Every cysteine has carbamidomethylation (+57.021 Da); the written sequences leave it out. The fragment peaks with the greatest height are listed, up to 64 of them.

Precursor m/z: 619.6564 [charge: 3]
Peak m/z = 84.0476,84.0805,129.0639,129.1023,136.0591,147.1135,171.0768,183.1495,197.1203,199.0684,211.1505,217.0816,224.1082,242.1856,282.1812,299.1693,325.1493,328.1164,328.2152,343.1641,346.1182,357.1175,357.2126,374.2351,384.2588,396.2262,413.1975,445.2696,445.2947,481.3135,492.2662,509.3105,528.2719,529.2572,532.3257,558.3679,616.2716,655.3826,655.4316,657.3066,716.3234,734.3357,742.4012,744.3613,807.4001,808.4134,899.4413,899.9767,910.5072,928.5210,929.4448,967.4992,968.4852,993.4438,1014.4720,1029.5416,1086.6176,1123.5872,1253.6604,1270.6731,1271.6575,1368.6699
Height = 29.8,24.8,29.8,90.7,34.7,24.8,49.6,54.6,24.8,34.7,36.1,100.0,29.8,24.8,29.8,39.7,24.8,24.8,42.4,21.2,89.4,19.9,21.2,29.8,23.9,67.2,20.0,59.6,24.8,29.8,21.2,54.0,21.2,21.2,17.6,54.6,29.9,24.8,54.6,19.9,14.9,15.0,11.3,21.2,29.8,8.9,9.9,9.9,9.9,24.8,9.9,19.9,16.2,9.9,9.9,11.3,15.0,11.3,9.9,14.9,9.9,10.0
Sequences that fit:
  TDEIKPSGTGESPLANIK, 0.99
Elemental formula: C79H133N21O30 | Theoretical neutral mass: 1855.9527 Da | Error: -2.9 ppm | Matched intensity: 51% | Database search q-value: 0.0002 | Taxon: Bacillus subtilis | Neutral mass: 1855.947 Da | Order not fixed by the main ion series: T1-D2, I4-K5, P6-G8, G10-S12, N16-I17
Interpreted peaks: 147.1135 (y1) | 374.2351 (y3) | 445.2696 (y4) | 558.3679 (y5) | 328.2152 (y6^2) | 928.5210 (y9) | 1029.5416 (y10) | 1270.6731 (y13) | 217.0816 (b2) | 346.1182 (b3) | 929.4448 (b9) | 129.1023 (y1-H2O) | 242.1856 (y2-H2O) | 357.2126 (y3-NH3) | 910.5072 (y9-H2O) | 1253.6604 (y13-NH3) | 199.0684 (b2-H2O) | 328.1164 (b3-H2O) | 968.4852 (b10-H2O) | 282.1812 (internal-PLA) | 299.1693 (internal-LAN) | 396.2262 (internal-PLAN) | 509.3105 (internal-PLANI) | 84.0805 (immonium K-NH3)

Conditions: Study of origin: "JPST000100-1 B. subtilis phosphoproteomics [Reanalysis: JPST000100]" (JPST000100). The sample was obtained from Bacillus subtilis. The digestion used trypsin. The peptides were measured on TripleTOF 5600.